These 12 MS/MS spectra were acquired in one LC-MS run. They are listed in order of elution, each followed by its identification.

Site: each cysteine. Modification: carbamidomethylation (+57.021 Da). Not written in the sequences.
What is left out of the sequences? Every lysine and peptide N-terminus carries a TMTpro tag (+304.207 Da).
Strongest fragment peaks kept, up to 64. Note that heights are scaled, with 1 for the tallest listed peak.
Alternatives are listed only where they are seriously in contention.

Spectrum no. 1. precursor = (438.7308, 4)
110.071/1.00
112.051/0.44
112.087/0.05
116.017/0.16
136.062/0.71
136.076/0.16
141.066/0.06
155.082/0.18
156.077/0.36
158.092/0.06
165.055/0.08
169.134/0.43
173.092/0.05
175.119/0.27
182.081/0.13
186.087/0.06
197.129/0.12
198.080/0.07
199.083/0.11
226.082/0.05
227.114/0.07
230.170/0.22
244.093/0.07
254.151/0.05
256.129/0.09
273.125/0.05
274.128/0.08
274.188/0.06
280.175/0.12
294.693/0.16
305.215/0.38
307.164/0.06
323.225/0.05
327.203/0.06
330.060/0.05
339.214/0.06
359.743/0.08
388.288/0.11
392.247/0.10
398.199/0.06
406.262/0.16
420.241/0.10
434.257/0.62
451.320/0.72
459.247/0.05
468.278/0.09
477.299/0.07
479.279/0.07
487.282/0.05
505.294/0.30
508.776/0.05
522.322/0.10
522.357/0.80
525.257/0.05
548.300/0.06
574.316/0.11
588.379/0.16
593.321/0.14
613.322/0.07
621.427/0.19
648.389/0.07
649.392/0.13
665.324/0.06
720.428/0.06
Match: EACANENAHK [0.99]
Molecular formula: C60[13C]14H120N18[15N]4O24S
Share of listed intensity explained: 35%
Taxon: Homo sapiens
Annotation: {"imm H": 110.071, "y1": 451.320, "b1": 434.257, "tag ion": 305.215, "b2": 505.294, "y2²⁺": 294.693, "a1": 406.262, "y2": 588.379, "a2": 477.299, "b3": 665.324, "y6²⁺": 508.776, "b2-H2O": 487.282}

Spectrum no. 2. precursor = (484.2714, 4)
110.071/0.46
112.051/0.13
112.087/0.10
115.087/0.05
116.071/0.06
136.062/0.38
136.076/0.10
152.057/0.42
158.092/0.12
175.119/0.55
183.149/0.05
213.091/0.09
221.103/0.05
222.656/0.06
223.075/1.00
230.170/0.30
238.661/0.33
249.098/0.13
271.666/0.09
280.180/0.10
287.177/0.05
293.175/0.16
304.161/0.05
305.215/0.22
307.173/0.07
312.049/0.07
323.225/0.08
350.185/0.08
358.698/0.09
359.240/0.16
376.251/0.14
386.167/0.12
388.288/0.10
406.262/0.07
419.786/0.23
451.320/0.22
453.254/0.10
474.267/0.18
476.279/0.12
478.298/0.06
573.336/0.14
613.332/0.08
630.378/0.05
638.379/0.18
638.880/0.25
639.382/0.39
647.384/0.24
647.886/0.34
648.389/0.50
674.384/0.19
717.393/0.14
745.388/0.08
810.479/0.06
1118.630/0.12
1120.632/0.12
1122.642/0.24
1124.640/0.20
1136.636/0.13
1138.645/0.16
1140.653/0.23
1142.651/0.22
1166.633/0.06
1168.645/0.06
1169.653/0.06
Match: NGHEIKVDEER [0.90]
Molecular formula: C70[13C]14H138N20[15N]4O27
Share of listed intensity explained: 16%
Taxon: Homo sapiens
Annotation: {"y1": 175.119, "imm H": 110.071, "tag ion": 305.215, "b2": 476.279, "y1-NH3": 158.092, "imm R-NH3": 112.087, "b3": 613.332, "b3²⁺": 307.173, "y2": 304.161}

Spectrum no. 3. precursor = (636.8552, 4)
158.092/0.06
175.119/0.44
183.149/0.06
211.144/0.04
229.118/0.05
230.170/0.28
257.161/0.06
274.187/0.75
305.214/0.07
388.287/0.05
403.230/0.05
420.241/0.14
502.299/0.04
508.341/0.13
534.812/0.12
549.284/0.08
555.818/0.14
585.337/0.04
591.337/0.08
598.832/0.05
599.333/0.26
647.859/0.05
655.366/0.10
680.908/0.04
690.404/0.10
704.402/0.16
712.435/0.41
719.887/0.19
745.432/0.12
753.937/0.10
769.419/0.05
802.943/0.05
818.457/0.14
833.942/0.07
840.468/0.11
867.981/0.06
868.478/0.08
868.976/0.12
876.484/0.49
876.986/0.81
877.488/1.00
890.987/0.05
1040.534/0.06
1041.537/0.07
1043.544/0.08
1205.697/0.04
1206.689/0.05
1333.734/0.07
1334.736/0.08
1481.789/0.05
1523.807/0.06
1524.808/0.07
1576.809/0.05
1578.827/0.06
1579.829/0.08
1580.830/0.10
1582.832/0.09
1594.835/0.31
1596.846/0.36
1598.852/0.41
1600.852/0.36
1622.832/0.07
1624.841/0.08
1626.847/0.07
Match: EKEDAQEVELQEGK [0.90]
Molecular formula: C91[13C]21H185N21[15N]6O38
Share of listed intensity explained: 8%
Taxon: Homo sapiens
Annotation: {"b7²⁺": 719.887, "b4²⁺": 555.818, "y2": 508.341, "b6²⁺": 655.366, "b5²⁺": 591.337, "tag ion": 305.214, "b9²⁺": 833.942, "b8²⁺": 769.419}

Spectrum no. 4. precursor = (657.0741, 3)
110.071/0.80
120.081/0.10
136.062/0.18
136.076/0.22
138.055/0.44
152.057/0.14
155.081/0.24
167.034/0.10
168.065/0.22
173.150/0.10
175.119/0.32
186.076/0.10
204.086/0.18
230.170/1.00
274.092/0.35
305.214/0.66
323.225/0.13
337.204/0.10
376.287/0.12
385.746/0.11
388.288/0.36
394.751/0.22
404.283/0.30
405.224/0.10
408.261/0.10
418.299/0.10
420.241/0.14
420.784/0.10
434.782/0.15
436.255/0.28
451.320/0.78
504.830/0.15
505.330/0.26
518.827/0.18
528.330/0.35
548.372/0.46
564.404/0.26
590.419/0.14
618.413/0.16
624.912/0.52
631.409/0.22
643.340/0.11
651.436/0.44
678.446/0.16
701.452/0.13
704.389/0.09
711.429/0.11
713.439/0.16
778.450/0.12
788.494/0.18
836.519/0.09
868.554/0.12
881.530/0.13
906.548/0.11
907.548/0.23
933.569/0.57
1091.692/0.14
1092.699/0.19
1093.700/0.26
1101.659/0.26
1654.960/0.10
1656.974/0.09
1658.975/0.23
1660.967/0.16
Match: MKPAPGTGGLK [0.99]
Molecular formula: C70[13C]21H156N16[15N]6O22S
Share of listed intensity explained: 24%
Taxon: Homo sapiens
Annotation: {"y1": 451.320, "tag ion": 305.214, "y7": 933.569, "b1": 436.255, "y2": 564.404, "y9": 1101.659, "b4²⁺": 518.827, "y4": 678.446, "b2²⁺": 434.782, "b2": 868.554, "a1": 408.261, "y6": 836.519}

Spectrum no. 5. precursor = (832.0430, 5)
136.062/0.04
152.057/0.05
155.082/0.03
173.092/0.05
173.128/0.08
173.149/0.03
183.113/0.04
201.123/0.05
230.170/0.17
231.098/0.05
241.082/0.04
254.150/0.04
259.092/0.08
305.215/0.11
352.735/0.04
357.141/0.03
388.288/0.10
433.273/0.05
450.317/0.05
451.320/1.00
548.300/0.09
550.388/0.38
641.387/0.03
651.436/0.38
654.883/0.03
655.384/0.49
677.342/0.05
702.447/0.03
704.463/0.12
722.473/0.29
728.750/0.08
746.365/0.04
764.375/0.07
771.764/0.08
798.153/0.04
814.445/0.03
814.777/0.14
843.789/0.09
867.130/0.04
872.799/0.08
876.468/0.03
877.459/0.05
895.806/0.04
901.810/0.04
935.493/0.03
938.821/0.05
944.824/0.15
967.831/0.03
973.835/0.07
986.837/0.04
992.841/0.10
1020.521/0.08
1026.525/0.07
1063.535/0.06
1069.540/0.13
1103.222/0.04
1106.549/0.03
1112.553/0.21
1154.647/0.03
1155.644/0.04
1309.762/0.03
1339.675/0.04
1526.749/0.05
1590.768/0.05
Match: QDESLKPSEEKEESSSESGTEEVATVK [0.99]
Molecular formula: C151[13C]28H295N35[15N]8O67
Share of listed intensity explained: 79%
Taxon: Homo sapiens
Annotation: {"y1": 451.320, "b6²⁺": 655.384, "y2": 550.388, "y3": 651.436, "y4": 722.473, "b22³⁺": 1112.553, "b17³⁺": 944.824, "b13³⁺": 814.777, "b21³⁺": 1069.540, "y4-H2O": 704.463, "tag ion": 305.215, "b19³⁺": 992.841, "b2": 548.300, "b14³⁺": 843.789, "b12³⁺": 771.764, "internal EE": 259.092, "b11³⁺": 728.750, "b15³⁺": 872.799, "internal SL-CO": 173.128, "b18³⁺": 973.835, "b4": 764.375, "b20³⁺": 1026.525, "b3": 677.342, "b5": 877.459, "b1": 433.273, "internal TE": 231.098, "internal SL": 201.123, "internal AT": 173.092, "b16³⁺": 901.810, "y4-H2O²⁺": 352.735, "b4-H2O": 746.365, "internal EE-H2O": 241.082, "internal SL-H2O": 183.113, "b6": 1309.762, "b10²⁺": 876.468, "internal AT-H2O": 155.082}

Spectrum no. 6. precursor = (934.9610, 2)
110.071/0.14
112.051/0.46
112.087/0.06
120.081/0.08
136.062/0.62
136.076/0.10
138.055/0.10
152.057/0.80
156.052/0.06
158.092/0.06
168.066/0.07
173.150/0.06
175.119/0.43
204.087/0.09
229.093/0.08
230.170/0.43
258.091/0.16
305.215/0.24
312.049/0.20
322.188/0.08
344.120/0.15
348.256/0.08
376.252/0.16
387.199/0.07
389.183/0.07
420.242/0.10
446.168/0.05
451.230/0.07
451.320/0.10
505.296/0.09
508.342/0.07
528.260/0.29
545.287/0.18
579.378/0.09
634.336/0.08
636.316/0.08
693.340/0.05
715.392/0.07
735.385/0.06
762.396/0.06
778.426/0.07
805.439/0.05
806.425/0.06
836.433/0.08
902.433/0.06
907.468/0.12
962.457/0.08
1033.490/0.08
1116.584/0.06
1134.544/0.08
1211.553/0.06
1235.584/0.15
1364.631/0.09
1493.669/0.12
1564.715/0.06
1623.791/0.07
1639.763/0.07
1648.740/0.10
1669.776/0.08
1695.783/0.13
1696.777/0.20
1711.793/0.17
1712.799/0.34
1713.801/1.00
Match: AEETTASCGLPCLR [0.99]
Molecular formula: C70[13C]7H130N20[15N]2O27S2
Share of listed intensity explained: 28%
Taxon: Homo sapiens
Annotation: {"y1": 175.119, "y4-NH3": 528.260, "tag ion": 305.215, "y4": 545.287, "b1": 376.252, "y11": 1235.584, "b6": 907.468, "y13": 1493.669, "b2": 505.296, "y12": 1364.631, "y8": 962.457, "y9": 1033.490, "a1": 348.256, "y10": 1134.544, "b3": 634.336, "b5": 836.433, "y6": 715.392, "imm R-NH3": 112.087, "b9": 1211.553, "b4": 735.385, "y1-NH3": 158.092}

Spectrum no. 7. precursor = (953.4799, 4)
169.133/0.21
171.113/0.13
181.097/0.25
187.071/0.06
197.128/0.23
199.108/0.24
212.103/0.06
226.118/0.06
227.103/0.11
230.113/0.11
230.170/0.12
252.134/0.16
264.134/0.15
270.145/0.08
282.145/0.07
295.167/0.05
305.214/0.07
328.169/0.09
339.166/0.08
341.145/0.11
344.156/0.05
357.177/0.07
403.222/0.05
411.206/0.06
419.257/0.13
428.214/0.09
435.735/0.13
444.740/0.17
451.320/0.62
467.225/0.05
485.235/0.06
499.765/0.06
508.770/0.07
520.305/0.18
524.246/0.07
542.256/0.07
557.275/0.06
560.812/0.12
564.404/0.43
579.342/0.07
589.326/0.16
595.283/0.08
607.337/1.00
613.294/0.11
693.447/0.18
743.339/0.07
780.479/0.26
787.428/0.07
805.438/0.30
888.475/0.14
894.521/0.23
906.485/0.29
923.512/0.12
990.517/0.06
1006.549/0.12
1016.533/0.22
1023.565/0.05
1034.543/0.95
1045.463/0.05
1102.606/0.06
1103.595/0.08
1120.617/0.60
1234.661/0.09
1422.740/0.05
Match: NTSPTTQPTASGAGAPVMTGAGESTNPENSELK [0.90]
Molecular formula: C146[13C]14H262N40[15N]4O60S
Share of listed intensity explained: 83%
Taxon: Homo sapiens
Annotation: {"b3": 607.337, "b7": 1034.543, "y1": 451.320, "y7": 1120.617, "y2": 564.404, "b5": 805.438, "b6": 906.485, "y4": 780.479, "internal PT-H2O": 181.097, "internal PT": 199.108, "internal PV": 197.128, "y5": 894.521, "b7-H2O": 1016.533, "internal PV-CO": 169.133, "b2": 520.305, "y3": 693.447, "b3-H2O": 589.326, "internal PTA-H2O": 252.134, "b6-H2O": 888.475, "internal PT-CO": 171.113, "b1": 419.257, "y7²⁺": 560.812, "a7": 1006.549, "internal TQ": 230.113, "internal NPE": 341.145, "internal PE": 227.103, "internal PTTQ": 428.214, "y8": 1234.661, "internal PVM": 328.169, "y7-NH3": 1103.595, "internal PTA": 270.145, "a3": 579.342, "internal PTAS": 357.177, "tag ion": 305.214, "b5-H2O": 787.428, "internal PVMTGA": 557.275, "internal GE": 187.071, "internal QP": 226.118, "internal PTASGA": 485.235, "y7-H2O": 1102.606, "internal NP": 212.103, "y6": 1023.565, "y10": 1422.740}

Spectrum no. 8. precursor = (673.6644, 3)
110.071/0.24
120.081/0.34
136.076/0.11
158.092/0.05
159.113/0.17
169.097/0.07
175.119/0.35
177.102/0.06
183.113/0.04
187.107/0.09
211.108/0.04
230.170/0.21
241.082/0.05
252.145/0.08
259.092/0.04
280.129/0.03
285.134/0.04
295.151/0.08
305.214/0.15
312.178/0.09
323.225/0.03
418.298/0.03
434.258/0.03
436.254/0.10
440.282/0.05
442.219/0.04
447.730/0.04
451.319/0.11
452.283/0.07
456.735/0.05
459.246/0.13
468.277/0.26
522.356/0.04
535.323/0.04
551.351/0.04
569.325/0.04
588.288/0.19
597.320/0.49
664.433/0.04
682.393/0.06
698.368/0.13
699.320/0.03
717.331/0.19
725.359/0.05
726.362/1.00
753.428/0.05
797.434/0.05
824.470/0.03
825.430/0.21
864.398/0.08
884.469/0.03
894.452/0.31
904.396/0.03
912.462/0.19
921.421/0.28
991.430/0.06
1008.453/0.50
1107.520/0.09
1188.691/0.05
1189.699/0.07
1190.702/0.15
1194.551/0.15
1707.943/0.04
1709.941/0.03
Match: YEEVSVSGFEEFHR [0.99]
Molecular formula: C85[13C]7H132N20[15N]2O29
Share of listed intensity explained: 80%
Taxon: Homo sapiens
Annotation: {"b3": 726.362, "y8": 1008.453, "b2": 597.320, "y1": 175.119, "imm F": 120.081, "b5-H2O": 894.452, "y7": 921.421, "b1": 468.277, "imm H": 110.071, "b4": 825.430, "y5": 717.331, "y4": 588.288, "b5": 912.462, "internal VS-CO": 159.113, "tag ion": 305.214, "y10": 1194.551, "y3": 459.246, "a3": 698.368, "imm Y": 136.076, "internal VS": 187.107, "y9": 1107.520, "y2": 312.178, "y2-NH3": 295.151, "y6": 864.398, "internal VS-H2O": 169.097, "y8-NH3": 991.430, "a4": 797.434, "internal EE-H2O": 241.082, "y1-NH3": 158.092, "a1": 440.282, "internal FH": 285.134, "a2": 569.325, "internal EE": 259.092, "y3-NH3": 442.219, "y5-H2O": 699.320, "y7-NH3": 904.396, "a5": 884.469}

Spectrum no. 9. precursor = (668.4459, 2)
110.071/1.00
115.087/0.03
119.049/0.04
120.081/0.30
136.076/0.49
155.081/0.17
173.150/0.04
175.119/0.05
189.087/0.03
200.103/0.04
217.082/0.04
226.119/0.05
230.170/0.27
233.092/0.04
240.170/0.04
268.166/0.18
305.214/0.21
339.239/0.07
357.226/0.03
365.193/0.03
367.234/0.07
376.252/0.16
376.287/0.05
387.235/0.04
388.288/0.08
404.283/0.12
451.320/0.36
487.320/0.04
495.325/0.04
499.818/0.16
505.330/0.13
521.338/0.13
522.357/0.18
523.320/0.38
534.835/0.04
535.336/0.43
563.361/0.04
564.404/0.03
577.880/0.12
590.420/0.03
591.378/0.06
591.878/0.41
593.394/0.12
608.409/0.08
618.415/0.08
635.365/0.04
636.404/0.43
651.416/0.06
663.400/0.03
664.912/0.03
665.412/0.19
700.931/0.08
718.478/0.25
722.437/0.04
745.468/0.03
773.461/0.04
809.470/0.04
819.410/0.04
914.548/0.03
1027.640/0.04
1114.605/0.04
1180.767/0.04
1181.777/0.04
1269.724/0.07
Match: VTLPGLK [0.90]
Molecular formula: C50[13C]14H112N10[15N]4O15
Share of listed intensity explained: 16%
Taxon: Homo sapiens
Annotation: {"y1": 451.320, "y4": 718.478, "tag ion": 305.214, "b2": 505.330, "b1": 404.283, "b3": 618.415, "a1": 376.287, "b2-H2O": 487.320, "y2": 564.404, "a3": 590.420}

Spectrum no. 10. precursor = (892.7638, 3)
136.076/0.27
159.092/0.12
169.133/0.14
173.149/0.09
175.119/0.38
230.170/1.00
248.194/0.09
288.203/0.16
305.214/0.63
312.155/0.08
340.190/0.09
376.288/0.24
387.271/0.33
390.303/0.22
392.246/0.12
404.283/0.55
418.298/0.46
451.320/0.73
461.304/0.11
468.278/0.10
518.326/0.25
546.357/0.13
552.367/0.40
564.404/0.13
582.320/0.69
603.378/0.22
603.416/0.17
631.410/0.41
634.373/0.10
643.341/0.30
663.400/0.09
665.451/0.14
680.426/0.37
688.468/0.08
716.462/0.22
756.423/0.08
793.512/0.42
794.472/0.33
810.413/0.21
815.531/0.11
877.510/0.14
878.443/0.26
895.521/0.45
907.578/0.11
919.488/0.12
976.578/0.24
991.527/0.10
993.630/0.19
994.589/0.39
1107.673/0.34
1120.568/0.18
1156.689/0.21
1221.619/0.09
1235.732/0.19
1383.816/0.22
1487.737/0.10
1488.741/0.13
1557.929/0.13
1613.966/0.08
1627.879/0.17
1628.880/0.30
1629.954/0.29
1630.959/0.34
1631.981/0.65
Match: YNPMYSEPVDQEYLPEELR [0.90]
Molecular formula: C114[13C]7H179N25[15N]2O39S
Share of listed intensity explained: 20%
Taxon: Homo sapiens
Annotation: {"b2": 582.320, "tag ion": 305.214, "y1": 175.119, "y5": 643.341, "imm Y": 136.076, "b4": 810.413, "y2": 288.203, "y12 13C": 1488.741, "y7": 919.488, "y12": 1487.737, "b1": 468.278, "y6": 756.423}
Apparently also in the isolation window: SLEEDLETLK [z=2] - y1 451.320, y2 564.404, b3 634.373, y3 665.451, b5 878.443, y5 907.578, b6 991.527, b7 1120.568, b8 1221.619

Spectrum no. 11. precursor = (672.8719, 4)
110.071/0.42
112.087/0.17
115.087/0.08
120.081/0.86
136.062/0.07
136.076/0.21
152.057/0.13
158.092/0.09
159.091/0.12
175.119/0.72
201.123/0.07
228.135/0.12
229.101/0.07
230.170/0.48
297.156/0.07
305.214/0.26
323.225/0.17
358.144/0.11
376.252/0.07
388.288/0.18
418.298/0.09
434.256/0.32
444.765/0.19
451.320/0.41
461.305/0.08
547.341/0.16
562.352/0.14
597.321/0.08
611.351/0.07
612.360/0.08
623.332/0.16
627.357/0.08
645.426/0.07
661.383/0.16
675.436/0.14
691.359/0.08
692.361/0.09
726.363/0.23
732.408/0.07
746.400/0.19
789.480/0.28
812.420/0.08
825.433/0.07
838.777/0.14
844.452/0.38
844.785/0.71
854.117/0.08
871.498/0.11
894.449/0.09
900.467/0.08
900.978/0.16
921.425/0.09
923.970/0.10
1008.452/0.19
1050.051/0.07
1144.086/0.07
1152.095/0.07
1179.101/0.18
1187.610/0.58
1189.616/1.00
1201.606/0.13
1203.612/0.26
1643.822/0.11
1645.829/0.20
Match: ELNARPMEVFMCSVLKR [0.99]
Molecular formula: C105[13C]14H200N28[15N]4O31S3
Share of listed intensity explained: 29%
Taxon: Homo sapiens
Annotation: {"imm F": 120.081, "y1": 175.119, "b1": 434.256, "tag ion": 305.214, "b10²⁺": 746.400, "b5²⁺": 444.765, "imm R-NH3": 112.087, "b2": 547.341, "y12²⁺": 900.978, "b3": 661.383, "b8²⁺": 623.332, "b5-NH3": 871.498, "internal PME": 358.144, "y1-NH3": 158.092}

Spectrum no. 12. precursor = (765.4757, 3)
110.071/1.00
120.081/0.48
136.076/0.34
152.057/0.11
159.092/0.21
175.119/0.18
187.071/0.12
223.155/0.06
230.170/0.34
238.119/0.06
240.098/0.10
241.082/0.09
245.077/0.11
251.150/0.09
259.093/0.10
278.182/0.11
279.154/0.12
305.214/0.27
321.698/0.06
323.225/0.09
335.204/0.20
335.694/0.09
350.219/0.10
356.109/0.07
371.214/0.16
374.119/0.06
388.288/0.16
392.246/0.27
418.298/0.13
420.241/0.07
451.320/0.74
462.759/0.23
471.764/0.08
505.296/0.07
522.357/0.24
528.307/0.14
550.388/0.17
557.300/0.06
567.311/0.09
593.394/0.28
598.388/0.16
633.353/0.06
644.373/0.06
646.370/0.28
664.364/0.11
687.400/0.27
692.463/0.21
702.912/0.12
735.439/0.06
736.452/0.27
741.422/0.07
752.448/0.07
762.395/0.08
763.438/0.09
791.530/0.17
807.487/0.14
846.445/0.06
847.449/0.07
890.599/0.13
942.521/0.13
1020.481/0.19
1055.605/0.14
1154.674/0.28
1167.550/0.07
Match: SPPTPTGLVHLVVVAAK [0.99]
Molecular formula: C94[13C]14H182N22[15N]4O27
Share of listed intensity explained: 46%
Taxon: Homo sapiens
Annotation: {"imm H": 110.071, "y1": 451.320, "b10²⁺": 646.370, "y3": 593.394, "b9": 1154.674, "b4": 687.400, "tag ion": 305.214, "b1": 392.246, "y2": 522.357, "y4": 692.463, "y5": 791.530, "b8": 1055.605, "y6": 890.599, "b7": 942.521, "b11²⁺": 702.912, "internal LVH": 350.219, "internal HL": 251.150, "internal PTPTGL": 567.311, "b12²⁺": 752.448, "internal HL-CO": 223.155}

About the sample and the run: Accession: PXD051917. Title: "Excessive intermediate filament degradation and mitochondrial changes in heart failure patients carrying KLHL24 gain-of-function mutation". Biological source: Homo sapiens. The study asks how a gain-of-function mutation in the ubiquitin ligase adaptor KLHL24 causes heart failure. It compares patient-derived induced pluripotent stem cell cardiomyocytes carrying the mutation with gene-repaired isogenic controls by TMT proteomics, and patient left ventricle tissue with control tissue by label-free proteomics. Protein cleavage by trypsin. Acquired on Orbitrap Exploris 480 with HCD.